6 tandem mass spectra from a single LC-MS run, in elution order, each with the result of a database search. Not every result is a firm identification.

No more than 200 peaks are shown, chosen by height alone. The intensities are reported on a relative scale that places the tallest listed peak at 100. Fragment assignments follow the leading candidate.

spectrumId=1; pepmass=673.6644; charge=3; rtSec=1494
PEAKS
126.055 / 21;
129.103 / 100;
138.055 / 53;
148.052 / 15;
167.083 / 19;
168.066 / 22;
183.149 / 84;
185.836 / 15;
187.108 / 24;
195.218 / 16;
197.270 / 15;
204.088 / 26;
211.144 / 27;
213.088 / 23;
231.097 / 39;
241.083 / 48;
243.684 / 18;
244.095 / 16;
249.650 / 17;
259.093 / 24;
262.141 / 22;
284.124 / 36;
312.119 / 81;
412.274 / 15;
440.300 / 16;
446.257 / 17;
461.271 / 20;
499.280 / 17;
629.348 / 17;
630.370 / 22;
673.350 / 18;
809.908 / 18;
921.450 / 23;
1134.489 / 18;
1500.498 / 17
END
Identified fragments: 262.141 (y(2) +DK), 461.271 (y(4) +AK), 921.450 (y(8)), 809.908 (y(14)²⁺), 259.093 (b(2) +EE), 129.103 (y(1)-H2O), 187.108 (y(3)-NH3²⁺), 241.083 (b(2)-H2O), 312.119 (b(3)-H2O), 231.097 (a(2))
Call: EEAAPIEETKETTEAKDK
Match confidence: strong, 90%
Elemental formula: C84H139N21O36
Share of listed intensity explained: 41%
Precursor neutral mass: 2017.971 Da

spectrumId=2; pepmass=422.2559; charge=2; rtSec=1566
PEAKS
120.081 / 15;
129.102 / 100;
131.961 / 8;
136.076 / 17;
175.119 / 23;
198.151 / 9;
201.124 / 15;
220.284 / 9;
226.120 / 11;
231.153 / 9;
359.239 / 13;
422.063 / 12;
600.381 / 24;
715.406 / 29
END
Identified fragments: 175.119 (y(1) +R), 359.239 (y(3) +LA), 600.381 (y(5) +IQ), 715.406 (y(6) +D), 226.120 (b(2)-H2O)
Call: KDIQLAR
Match confidence: strong, 85%
Elemental formula: C36H66N12O11
Share of listed intensity explained: 34%
Precursor neutral mass: 842.497 Da

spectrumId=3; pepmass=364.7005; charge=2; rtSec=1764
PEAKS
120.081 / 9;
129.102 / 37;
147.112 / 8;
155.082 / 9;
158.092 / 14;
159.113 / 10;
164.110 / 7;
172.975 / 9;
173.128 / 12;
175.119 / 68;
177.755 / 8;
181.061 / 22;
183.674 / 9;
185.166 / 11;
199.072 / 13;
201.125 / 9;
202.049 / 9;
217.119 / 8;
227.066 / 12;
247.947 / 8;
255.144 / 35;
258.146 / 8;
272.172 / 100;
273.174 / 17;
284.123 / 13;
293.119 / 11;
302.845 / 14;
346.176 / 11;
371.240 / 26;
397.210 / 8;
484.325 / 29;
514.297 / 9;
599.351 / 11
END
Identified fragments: -
Call: none found
Precursor neutral mass: 727.386 Da

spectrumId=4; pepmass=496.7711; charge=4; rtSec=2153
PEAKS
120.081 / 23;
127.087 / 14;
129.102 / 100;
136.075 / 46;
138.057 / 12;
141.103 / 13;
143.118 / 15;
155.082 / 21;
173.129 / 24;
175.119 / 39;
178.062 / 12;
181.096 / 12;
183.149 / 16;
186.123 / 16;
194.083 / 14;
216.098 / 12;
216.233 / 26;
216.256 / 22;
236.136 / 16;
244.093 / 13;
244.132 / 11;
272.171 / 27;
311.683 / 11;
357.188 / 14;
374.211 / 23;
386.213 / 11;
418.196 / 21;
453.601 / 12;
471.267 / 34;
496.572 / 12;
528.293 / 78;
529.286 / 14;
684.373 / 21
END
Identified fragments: 175.119 (y(1) +R), 374.211 (y(3) +AQ), 236.136 (y(4)²⁺ +P), 471.267 (b(4)), 357.188 (y(3)-NH3), 136.075 (Imm-Y)
Call: (+42.01)-MLAISALHMAYLRPAQR
Match confidence: weak, 40%
Precursor neutral mass: 1983.055 Da

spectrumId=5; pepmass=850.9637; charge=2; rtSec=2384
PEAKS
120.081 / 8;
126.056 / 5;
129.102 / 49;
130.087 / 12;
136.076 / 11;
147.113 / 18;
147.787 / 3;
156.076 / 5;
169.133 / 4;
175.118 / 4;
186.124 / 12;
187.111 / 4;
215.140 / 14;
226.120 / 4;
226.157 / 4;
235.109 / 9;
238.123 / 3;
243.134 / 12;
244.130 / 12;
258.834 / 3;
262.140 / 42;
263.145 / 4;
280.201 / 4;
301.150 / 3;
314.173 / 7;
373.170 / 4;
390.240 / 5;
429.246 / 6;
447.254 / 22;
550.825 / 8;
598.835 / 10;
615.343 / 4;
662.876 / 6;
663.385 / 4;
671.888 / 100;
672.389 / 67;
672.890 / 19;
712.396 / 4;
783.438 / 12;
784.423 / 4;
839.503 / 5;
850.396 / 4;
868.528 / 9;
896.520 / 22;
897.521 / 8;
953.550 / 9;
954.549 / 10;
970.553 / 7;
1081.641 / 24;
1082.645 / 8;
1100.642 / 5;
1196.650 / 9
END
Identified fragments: -
Call: none found
Precursor neutral mass: 1699.913 Da

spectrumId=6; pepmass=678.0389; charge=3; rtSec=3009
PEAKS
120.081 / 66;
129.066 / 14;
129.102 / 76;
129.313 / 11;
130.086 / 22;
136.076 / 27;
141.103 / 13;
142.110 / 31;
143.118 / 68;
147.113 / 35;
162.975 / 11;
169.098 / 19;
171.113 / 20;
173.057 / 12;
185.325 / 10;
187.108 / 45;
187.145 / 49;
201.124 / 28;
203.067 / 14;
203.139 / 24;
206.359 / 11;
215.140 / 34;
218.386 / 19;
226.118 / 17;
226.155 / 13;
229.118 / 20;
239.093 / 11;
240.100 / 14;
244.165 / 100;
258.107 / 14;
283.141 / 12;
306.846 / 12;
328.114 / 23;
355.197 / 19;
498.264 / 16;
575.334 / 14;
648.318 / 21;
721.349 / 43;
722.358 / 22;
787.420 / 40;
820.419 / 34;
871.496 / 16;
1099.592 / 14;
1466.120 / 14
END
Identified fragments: 147.113 (y(1) +K), 244.165 (y(2) +P), 187.108 (y(3)²⁺ +E), 721.349 (y(7)), 820.419 (y(8) +V), 171.113 (b(2) +GI), 871.496 (b(8)), 1099.592 (b(10) +VE), 129.102 (y(1)-H2O), 130.086 (y(1)-NH3), 226.155 (y(2)-H2O), 355.197 (y(3)-H2O), 143.118 (a(2)), 201.124 (internal EV-CO), 203.067 (internal DS), 229.118 (internal EV), 120.081 (Imm-F), 722.358 (y(7) isotope)
Call: GILKKDSEVEIVGGSFEPK
Match confidence: strong, 90%
Elemental formula: C91H150N22O30
Share of listed intensity explained: 57%
Precursor neutral mass: 2031.095 Da

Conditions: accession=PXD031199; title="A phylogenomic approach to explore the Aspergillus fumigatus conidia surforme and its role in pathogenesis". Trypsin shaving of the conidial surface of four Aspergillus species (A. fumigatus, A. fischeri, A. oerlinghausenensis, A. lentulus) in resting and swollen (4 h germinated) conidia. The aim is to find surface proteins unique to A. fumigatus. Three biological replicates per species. The protease here was trypsin. Run on Q Exactive HF.